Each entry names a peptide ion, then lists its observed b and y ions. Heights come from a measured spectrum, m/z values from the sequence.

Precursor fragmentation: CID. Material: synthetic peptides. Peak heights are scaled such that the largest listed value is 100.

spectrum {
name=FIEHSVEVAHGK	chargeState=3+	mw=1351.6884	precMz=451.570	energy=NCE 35
• 1092.543, 0.1 (y10)
• 1012.510, 1.2 (b9)
• 963.501, 0.6 (y9)
• 941.473, 1.2 (b8)
• 842.404, 9.4 (b7)
• 826.442, 10.5 (y8)
• 739.410, 3.7 (y7)
• 713.362, 4.9 (b6)
• 640.341, 26.7 (y6)
• 614.293, 4.0 (b5)
• 603.799, 28.8 (b11^2)
• 603.317, 33.6 (y11^2)
• 575.288, 6.3 (b10^2)
• 546.775, 100.0 (y10^2)
• 527.261, 4.8 (b4)
• 511.299, 26.4 (y5)
• 482.254, 21.7 (y9^2)
• 471.240, 4.4 (b8^2)
• 421.706, 8.5 (b7^2)
• 413.725, 8.3 (y8^2)
• 412.230, 24.6 (y4)
• 390.202, 2.3 (b3)
• 370.208, 1.8 (y7^2)
• 357.184, 4.2 (b6^2)
• 341.193, 8.5 (y3)
• 320.674, 3.5 (y6^2)
• 307.650, 1.7 (b5^2)
• 264.134, 0.8 (b4^2)
• 261.160, 16.0 (b2)
• 256.153, 7.2 (y5^2)
• 206.619, 2.1 (y4^2)
• 204.134, 4.1 (y2)
• 171.100, 1.4 (y3^2)
• 147.113, 1.2 (y1)
}

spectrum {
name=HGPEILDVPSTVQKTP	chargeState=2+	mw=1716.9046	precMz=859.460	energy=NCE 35
• 1501.801, 1.8 (b14)
• 1373.706, 9.1 (b13)
• 1245.647, 11.8 (b12)
• 1071.568, 0.6 (y10)
• 958.499, 1.4 (b9)
• 956.541, 7.8 (y9)
• 861.446, 1.8 (b8)
• 801.928, 100.0 (b15^2)
• 762.419, 21.8 (y14^2)
• 762.378, 21.8 (b7)
• 751.404, 2.1 (b14^2)
• 713.893, 1.3 (y13^2)
• 647.351, 3.9 (b6)
• 573.793, 2.6 (b11^2)
• 534.267, 4.0 (b5)
• 523.269, 0.6 (b10^2)
• 421.183, 0.8 (b4)
• 345.213, 1.1 (y3)
}

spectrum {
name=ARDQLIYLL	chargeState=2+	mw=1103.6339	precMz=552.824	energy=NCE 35
• 973.547, 7.0 (b8)
• 877.503, 0.2 (y7)
• 860.462, 23.2 (b7)
• 762.476, 0.1 (y6)
• 697.399, 32.3 (b6)
• 634.417, 0.3 (y5)
• 584.315, 3.7 (b5)
• 521.333, 3.1 (y4)
• 517.306, 0.1 (y8^2)
• 487.277, 100.0 (b8^2)
• 471.231, 0.8 (b4)
• 430.735, 13.5 (b7^2)
• 408.249, 18.9 (y3)
• 349.203, 0.2 (b6^2)
• 343.172, 0.3 (b3)
• 292.661, 0.1 (b5^2)
• 245.186, 8.6 (y2)
• 228.146, 0.3 (b2)
}

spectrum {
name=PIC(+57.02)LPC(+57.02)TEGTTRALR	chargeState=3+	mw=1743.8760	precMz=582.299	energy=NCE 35
• 1534.746, 0.1 (y13)
• 1261.632, 0.1 (y11)
• 1230.549, 0.1 (b11)
• 971.432, 0.7 (b8)
• 903.501, 0.4 (y8)
• 842.390, 0.2 (b7)
• 824.419, 9.0 (y14^2)
• 785.889, 3.1 (b14^2)
• 774.458, 1.7 (y7)
• 767.877, 100.0 (y13^2)
• 741.342, 0.7 (b6)
• 729.347, 2.4 (b13^2)
• 717.437, 0.4 (y6)
• 687.862, 19.7 (y12^2)
• 631.320, 46.7 (y11^2)
• 616.389, 0.6 (y5)
• 515.341, 0.8 (y4)
• 502.778, 1.6 (y9^2)
• 484.259, 6.0 (b4)
• 452.254, 0.5 (y8^2)
• 387.733, 2.7 (y7^2)
• 371.175, 7.8 (b3)
• 359.240, 0.5 (y3)
• 359.222, 0.5 (y6^2)
• 308.698, 0.5 (y5^2)
• 288.203, 0.8 (y2)
• 258.174, 0.5 (y4^2)
• 211.144, 4.1 (b2)
• 175.119, 0.8 (y1)
}